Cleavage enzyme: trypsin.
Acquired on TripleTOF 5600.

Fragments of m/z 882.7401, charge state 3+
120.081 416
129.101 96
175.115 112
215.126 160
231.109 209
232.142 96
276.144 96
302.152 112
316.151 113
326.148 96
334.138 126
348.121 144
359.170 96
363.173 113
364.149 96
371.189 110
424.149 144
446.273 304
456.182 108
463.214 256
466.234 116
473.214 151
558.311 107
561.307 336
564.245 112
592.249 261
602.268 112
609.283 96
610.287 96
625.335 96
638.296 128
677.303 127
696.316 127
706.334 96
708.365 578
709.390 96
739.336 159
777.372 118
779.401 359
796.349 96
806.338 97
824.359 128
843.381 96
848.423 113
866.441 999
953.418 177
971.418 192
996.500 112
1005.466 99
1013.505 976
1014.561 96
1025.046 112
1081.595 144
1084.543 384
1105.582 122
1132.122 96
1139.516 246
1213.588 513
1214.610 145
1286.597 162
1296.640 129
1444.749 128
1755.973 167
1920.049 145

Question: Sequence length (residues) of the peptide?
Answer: Length: 25 residues.

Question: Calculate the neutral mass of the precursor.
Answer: Neutral mass = 3 × (m/z − 1.00728) = 2645.198 Da.

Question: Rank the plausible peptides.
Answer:
- GAFSAGFGEFPAFM[Oxidation]EAFSAFDTLGR	99%

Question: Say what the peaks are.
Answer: 232.142 y_2, 446.273 y_4, 561.307 y_5, 708.365 y_6, 779.401 y_7, 866.441 y_8, 1013.505 y_9, 1084.543 y_10, 1213.588 y_11, 363.173 b_4, 638.296 b_7, 824.359 b_9, 971.418 b_10, 1139.516 b_12, 1286.597 b_13, 215.126 y_4-NH3^2, 848.423 y_8-H2O, 473.214 b_6-H2O, 677.303 b_8-H2O, 806.338 b_9-H2O, 953.418 b_10-H2O, 334.138 internal-FGE, 348.121 internal-M[Oxidation]EA, 364.149 internal-FDT, 592.249 internal-PAFM[Oxidation]E, 120.081 imm F

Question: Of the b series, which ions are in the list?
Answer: b4, b7, b9, b10, b12 and b13.

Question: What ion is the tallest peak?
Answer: That peak, m/z 866.441, is y_8: the last 8 residues (SAFDTLGR), charge 1+.

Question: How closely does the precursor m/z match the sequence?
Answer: The calculated m/z is 882.7372, so the error is +3.3 ppm.

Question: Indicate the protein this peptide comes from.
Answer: DnaJ heat shock protein family (Hsp40) member B8 (DNAJB8, A0A4X1TY98), residues 131 to 155.